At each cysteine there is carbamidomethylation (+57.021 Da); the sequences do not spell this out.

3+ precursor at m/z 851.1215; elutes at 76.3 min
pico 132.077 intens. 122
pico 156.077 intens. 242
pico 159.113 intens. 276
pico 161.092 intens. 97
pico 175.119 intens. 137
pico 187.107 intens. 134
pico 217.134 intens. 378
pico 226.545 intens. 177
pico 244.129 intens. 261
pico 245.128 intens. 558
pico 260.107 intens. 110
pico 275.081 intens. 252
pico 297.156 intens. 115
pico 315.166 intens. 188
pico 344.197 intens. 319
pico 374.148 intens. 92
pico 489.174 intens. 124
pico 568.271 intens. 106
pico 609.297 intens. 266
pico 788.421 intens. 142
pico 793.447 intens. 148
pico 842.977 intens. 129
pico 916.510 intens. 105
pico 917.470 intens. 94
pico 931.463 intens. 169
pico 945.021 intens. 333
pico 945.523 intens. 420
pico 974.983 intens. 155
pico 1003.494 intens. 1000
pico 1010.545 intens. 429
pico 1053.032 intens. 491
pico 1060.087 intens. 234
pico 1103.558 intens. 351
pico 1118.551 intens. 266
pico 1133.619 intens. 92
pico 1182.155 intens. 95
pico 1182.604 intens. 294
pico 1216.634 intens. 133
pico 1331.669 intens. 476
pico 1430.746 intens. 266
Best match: STPFVMGFVSAGGRPLPLKPQEVH (90%)
Modifications: none; Mass error: +0.4 ppm; Cleavages seen: 10 of 23; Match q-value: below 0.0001; Cleavage: one end was not made by the enzyme
Annotated peaks: y19++ at 1010.55; y18++ 13C at 945.52; y18++ at 945.02; int(PFV) at 344.20; y5 at 609.30; y1 at 156.08; y20++ at 1060.09; int(VSAG) at 315.17; y15++ at 793.45; y16++ at 842.98; y17++ at 916.51; a2 at 161.09; y22++ at 1182.16; y21++ at 1133.62

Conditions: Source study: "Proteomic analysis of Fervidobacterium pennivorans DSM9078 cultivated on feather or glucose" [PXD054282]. The origin of the sample is Fervidobacterium pennivorans DSM 9078. Cleavage enzyme: trypsin. What were the spectra measured on? Orbitrap Exploris 480.